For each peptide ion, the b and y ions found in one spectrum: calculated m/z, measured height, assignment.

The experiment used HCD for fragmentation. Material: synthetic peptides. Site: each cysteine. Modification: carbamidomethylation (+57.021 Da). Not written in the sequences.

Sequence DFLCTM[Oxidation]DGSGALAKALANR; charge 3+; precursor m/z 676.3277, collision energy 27
175.119/70 "y(1)"; 263.103/550 "b(2)"; 360.199/30 "y(3)"
372.230/30 "y(7)++"; 376.187/180 "b(3)"; 473.283/60 "y(4)"
536.217/40 "b(4)"; 544.320/90 "y(5)"; 564.828/160 "y(12)++"
622.341/480 "y(13)++"; 672.415/40 "y(6)"; 695.859/360 "y(14)++"
743.452/70 "y(7)"; 746.383/910 "y(15)++"; 826.398/1000 "y(16)++"
882.940/250 "y(17)++"; 956.474/40 "y(18)++"; 984.595/30 "y(10)"
1128.648/20 "y(12)"; 1243.675/60 "y(13)"

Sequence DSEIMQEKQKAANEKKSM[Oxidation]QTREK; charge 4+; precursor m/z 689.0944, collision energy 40
147.113/102 "y(1)"; 203.066/714 "b(2)"; 332.109/1000 "b(3)"
432.257/122 "y(3)"; 445.193/184 "b(4)"; 448.219/102 "y(7)++"
512.266/224 "y(8)++"; 533.304/184 "y(4)"; 576.314/184 "y(9)++"
640.835/61 "y(10)++"; 661.363/286 "y(5)"; 684.029/61 "y(17)+++"
697.856/82 "y(11)++"; 698.338/61 "b(18)+++"; 726.715/82 "y(18)+++"
733.375/245 "y(12)++"; 768.894/571 "y(13)++"; 770.395/428 "y(19)+++"
808.090/102 "y(20)+++"; 832.941/388 "y(14)++"; 895.430/531 "y(7)"
896.970/163 "y(15)++"; 961.018/102 "y(16)++"; 1023.525/265 "y(8)"
1025.539/102 "y(17)++"

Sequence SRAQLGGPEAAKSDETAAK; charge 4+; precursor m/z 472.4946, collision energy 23
147.113/60 "y(1)"; 218.150/20 "y(2)"; 222.122/90 "b(4)++"
244.140/10 "b(2)"; 278.664/50 "b(5)++"; 289.187/10 "y(3)"
307.174/80 "b(6)++"; 315.178/20 "b(3)"; 335.685/60 "b(7)++"
390.235/20 "y(4)"; 406.538/1000 "y(12)+++"; 425.219/20 "y(8)++"
425.546/290 "y(13)+++"; 443.236/550 "b(4)"; 444.553/80 "y(14)+++"
448.733/20 "b(9)++"; 460.738/80 "y(9)++"; 482.247/60 "y(15)+++"
496.256/230 "y(10)++"; 519.277/20 "y(5)"; 556.320/110 "b(5)"
557.276/40 "b(17)+++"; 560.778/170 "y(11)++"; 609.304/450 "y(12)++"
613.342/130 "b(6)"; 637.815/400 "y(13)++"; 666.326/760 "y(14)++"
670.363/210 "b(7)"; 721.336/30 "y(7)"; 722.868/90 "y(15)++"
920.468/20 "y(9)"

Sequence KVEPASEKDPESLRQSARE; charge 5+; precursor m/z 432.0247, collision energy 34
148.060/70 "y(1)"; 228.171/70 "b(2)"; 304.162/20 "y(2)"
357.213/430 "b(3)"; 373.699/30 "y(6)++"; 375.199/20 "y(3)"
391.539/60 "y(10)+++"; 430.241/80 "y(7)++"; 454.266/260 "b(4)"
462.231/40 "y(4)"; 472.579/90 "y(12)+++"; 473.757/600 "y(8)++"
492.753/40 "b(9)++"; 525.303/40 "b(5)"; 538.278/100 "y(9)++"
544.604/160 "y(14)+++"; 568.283/20 "y(15)+++"; 586.805/1000 "y(10)++"
590.289/30 "y(5)"; 594.639/20 "b(16)+++"; 644.318/200 "y(11)++"
708.365/120 "y(12)++"; 772.887/10 "y(13)++"

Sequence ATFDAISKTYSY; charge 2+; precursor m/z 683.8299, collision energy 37
173.092/670 "b(2)"; 182.081/1000 "y(1)"; 269.113/870 "y(2)"
320.160/30 "b(3)"; 432.177/70 "y(3)"; 435.187/450 "b(4)"
506.225/280 "b(5)"; 533.224/50 "y(4)"; 619.309/60 "b(6)"
661.319/290 "y(5)"; 706.341/20 "b(7)"; 748.351/480 "y(6)"
861.435/160 "y(7)"; 932.472/90 "y(8)"; 935.483/90 "b(9)"
1047.499/80 "y(9)"; 1098.547/20 "b(10)"

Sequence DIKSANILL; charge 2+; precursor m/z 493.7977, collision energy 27
132.102/230 "y(1)"; 229.118/50 "b(2)"; 245.186/350 "y(2)"
315.166/50 "b(6)++"; 357.213/10 "b(3)"; 371.708/120 "b(7)++"
428.250/40 "b(8)++"; 629.325/520 "b(6)"; 742.409/1000 "b(7)"
758.477/70 "y(7)"; 855.493/100 "b(8)"

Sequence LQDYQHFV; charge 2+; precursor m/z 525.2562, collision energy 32
118.086/50 "y(1)"; 242.150/530 "b(2)"; 265.155/220 "y(2)"
347.171/40 "y(5)++"; 357.177/160 "b(3)"; 393.182/40 "b(6)++"
402.214/920 "y(3)"; 468.714/50 "y(7)++"; 520.240/40 "b(4)"
530.272/140 "y(4)"; 648.299/40 "b(5)"; 693.336/200 "y(5)"
785.358/70 "b(6)"; 808.362/1000 "y(6)"; 936.421/200 "y(7)"

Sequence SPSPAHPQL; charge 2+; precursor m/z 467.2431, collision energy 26
132.102/80 "y(1)"; 185.092/710 "b(2)"; 260.160/20 "y(2)"
272.124/220 "b(3)"; 331.685/150 "y(6)++"; 357.213/510 "y(3)"
375.201/220 "y(7)++"; 401.696/160 "b(8)++"; 423.727/900 "y(8)++"
440.214/20 "b(5)"; 494.272/70 "y(4)"; 565.309/80 "y(5)"
577.273/190 "b(6)"; 662.362/920 "y(6)"; 749.394/1000 "y(7)"
802.384/30 "b(8)"; 846.447/50 "y(8)"

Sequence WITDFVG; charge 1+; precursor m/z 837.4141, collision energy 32
175.108/100 "y(2)"; 300.171/1000 "b(2)"; 322.176/110 "y(3)"
401.218/300 "b(3)"; 516.245/540 "b(4)"; 538.251/30 "y(5)"
663.314/350 "b(5)"; 762.382/140 "b(6)"

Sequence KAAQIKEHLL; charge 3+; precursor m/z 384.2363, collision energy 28
132.102/200 "y(1)"; 200.139/20 "b(2)"; 245.186/180 "y(2)"
271.176/30 "b(3)"; 320.195/10 "y(5)++"; 376.737/20 "y(6)++"
385.232/10 "b(7)++"; 399.235/40 "b(4)"; 440.766/50 "y(7)++"
453.761/1000 "b(8)++"; 476.285/140 "y(8)++"; 510.303/200 "b(9)++"
511.287/160 "y(4)"; 511.803/460 "y(9)++"; 639.382/110 "y(5)"
752.466/60 "y(6)"; 880.525/10 "y(7)"

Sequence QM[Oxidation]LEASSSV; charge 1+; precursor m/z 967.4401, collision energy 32
205.118/113 "y(2)"; 276.101/1000 "b(2)"; 292.150/94 "y(3)"
379.182/57 "y(4)"; 389.185/490 "b(3)"; 450.219/94 "y(5)"
518.228/547 "b(4)"; 579.262/38 "y(6)"; 589.265/264 "b(5)"
676.297/94 "b(6)"; 692.346/94 "y(7)"; 763.329/38 "b(7)"
850.361/38 "b(8)"